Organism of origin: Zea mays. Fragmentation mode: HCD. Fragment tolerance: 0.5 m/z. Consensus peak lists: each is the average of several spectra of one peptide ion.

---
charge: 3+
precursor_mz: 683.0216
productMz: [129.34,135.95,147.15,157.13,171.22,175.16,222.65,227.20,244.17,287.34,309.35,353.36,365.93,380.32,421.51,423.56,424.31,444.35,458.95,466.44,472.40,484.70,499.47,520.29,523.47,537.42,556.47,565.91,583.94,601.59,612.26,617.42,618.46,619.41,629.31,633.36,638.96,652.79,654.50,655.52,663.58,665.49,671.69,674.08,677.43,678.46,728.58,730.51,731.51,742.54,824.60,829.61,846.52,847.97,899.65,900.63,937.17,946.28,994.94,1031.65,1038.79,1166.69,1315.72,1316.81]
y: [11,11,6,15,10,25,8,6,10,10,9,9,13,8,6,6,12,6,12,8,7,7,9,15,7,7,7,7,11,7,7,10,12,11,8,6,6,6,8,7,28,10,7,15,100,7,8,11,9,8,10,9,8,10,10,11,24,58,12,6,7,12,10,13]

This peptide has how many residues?
Length: 19 residues.

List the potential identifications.
RPVLYVGGGC[Carbamidomethyl]AASGEELRR
Probability: 99%
Alternative assignments: -

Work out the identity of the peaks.
- 135.95: immonium Y
- 157.13: y1-18
- 175.16: y1
- 222.65: y3^2
- 287.34: y4^2
- 353.36: b3
- 380.32: y6^2
- 444.35: y3
- 466.44: b4
- 601.59: b12^2
- 612.26: b5-17
- 629.31: b5
- 677.43: precursor-18^3
- 728.58: b6
- 824.60: b8-18
- 846.52: y7
- 847.97: y16^2
- 899.65: b9
- 937.17: b18^2 or y18-18^2
- 946.28: y18^2

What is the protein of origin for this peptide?
Acetolactate synthase 1, chloroplastic (ALS1, Q41768), residues 269 to 287.

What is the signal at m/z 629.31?
m/z 629.31 is identified as b5, representing the first 5 residues (RPVLY), charge 1+.

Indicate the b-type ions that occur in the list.
b3, b4, b5, b6, b9 and b12.